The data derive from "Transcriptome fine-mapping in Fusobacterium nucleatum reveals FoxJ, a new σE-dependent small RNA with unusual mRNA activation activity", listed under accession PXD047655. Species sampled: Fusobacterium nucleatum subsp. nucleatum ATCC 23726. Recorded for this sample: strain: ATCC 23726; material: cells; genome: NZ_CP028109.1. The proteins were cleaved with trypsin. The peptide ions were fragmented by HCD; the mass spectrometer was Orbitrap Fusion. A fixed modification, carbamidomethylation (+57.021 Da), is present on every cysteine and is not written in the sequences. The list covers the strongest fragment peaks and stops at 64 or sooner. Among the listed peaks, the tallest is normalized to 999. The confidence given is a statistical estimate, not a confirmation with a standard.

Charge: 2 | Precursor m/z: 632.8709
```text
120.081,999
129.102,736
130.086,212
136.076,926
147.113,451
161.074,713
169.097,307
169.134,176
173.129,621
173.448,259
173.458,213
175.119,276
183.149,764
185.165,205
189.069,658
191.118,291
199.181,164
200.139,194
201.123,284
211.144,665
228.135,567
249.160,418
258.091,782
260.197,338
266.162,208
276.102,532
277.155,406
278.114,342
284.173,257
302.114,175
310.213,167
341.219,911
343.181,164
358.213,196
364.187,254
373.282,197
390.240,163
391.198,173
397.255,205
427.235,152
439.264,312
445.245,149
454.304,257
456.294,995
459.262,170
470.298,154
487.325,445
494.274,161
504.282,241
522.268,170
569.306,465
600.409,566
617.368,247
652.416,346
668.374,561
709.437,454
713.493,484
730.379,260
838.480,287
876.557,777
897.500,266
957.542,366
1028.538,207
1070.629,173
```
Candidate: GMSLYILNLLK - 0.99
Calculated monoisotopic mass: 1263.7261 Da
Backbone bonds with an ion: 9 of 10
Species: Fusobacterium nucleatum
Peak identities:
```text
120.081,999 [n/a]
129.102,736 [y1-H2O]
130.086,212 [y1-NH3]
136.076,926 [imm. Y]
147.113,451 [y1]
161.074,713 [a2]
169.097,307 [n/a]
169.134,176 [n/a]
173.129,621 [n/a]
173.448,259 [n/a]
173.458,213 [n/a]
175.119,276 [n/a]
183.149,764 [n/a]
185.165,205 [n/a]
189.069,658 [b2]
191.118,291 [n/a]
199.181,164 [n/a]
200.139,194 [n/a]
201.123,284 [n/a]
211.144,665 [n/a]
228.135,567 [n/a]
249.160,418 [n/a]
258.091,782 [b3-H2O]
260.197,338 [y2]
266.162,208 [n/a]
276.102,532 [b3]
277.155,406 [n/a]
278.114,342 [n/a]
284.173,257 [n/a]
302.114,175 [n/a]
310.213,167 [n/a]
341.219,911 [internal-ILN]
343.181,164 [n/a]
358.213,196 [n/a]
364.187,254 [internal-SLY]
373.282,197 [y3]
390.240,163 [internal-LYI]
391.198,173 [n/a]
397.255,205 [n/a]
427.235,152 [n/a]
439.264,312 [n/a]
445.245,149 [n/a]
454.304,257 [internal-ILNL]
456.294,995 [n/a]
459.262,170 [n/a]
470.298,154 [y4-NH3]
487.325,445 [y4]
494.274,161 [n/a]
504.282,241 [internal-YILN]
522.268,170 [n/a]
569.306,465 [n/a]
600.409,566 [y5]
617.368,247 [n/a]
652.416,346 [n/a]
668.374,561 [n/a]
709.437,454 [n/a]
713.493,484 [y6]
730.379,260 [n/a]
838.480,287 [n/a]
876.557,777 [y7]
897.500,266 [n/a]
957.542,366 [n/a]
1028.538,207 [n/a]
1070.629,173 [n/a]
```